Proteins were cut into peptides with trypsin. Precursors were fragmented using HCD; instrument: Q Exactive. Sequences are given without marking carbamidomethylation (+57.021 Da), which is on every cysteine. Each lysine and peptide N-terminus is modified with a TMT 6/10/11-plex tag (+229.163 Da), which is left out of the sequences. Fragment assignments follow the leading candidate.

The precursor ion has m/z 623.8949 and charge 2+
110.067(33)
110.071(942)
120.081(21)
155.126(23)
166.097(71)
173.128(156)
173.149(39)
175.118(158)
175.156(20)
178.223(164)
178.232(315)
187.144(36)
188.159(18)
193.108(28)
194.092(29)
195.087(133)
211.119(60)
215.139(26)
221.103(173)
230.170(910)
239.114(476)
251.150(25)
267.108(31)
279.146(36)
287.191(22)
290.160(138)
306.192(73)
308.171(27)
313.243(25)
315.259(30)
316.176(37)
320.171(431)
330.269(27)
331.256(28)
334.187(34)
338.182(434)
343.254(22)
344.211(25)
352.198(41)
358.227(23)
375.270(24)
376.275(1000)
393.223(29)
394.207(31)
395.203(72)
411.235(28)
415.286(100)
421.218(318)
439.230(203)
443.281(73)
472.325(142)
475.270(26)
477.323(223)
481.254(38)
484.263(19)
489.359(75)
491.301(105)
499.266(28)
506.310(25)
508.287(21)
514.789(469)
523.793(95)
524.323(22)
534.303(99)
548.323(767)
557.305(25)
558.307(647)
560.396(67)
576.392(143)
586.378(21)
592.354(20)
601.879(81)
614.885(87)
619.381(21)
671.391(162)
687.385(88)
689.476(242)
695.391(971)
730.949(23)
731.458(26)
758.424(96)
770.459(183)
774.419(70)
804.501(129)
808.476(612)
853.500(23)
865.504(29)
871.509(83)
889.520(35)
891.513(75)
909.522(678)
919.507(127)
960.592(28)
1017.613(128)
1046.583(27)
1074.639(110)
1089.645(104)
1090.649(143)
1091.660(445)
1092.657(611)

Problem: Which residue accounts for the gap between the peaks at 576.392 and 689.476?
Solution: A residue mass of 113.084, that of leucine or isoleucine (L/I), matches the observed gap of 113.084.

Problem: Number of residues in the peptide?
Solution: It contains 8 residues.

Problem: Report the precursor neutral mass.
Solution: 1245.775 Da = 2 × (m/z − 1.00728).

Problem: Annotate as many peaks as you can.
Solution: whole tag = 230.170, b(1) = 287.191, b(2) = 344.211, y(1) = 376.275, a(3) = 415.286, b(3) = 443.281, y(2) = 477.323, b(4) = 558.307, y(3) = 576.392, p-H2O(2+) = 614.885, b(5) = 671.391, y(4) = 689.476, b(6) = 770.459, y(5) = 804.501, b(7)-H2O = 853.500, b(7) = 871.509, y(7) = 960.592

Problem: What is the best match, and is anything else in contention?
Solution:
1. GGVDIVTK (0.99)

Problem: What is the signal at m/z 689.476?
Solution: Identity of m/z 689.476: y(4) - the last 4 residues (IVTK), charge 1+.

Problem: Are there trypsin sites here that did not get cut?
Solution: None.

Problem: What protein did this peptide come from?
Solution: Golgi-associated RAB2B interactor protein 3 (Garin3, Q66H38), residues 602 to 609; it is shared, with other genes numbering 1.

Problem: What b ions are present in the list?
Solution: b1, b2, b3, b4, b5, b6 and b7.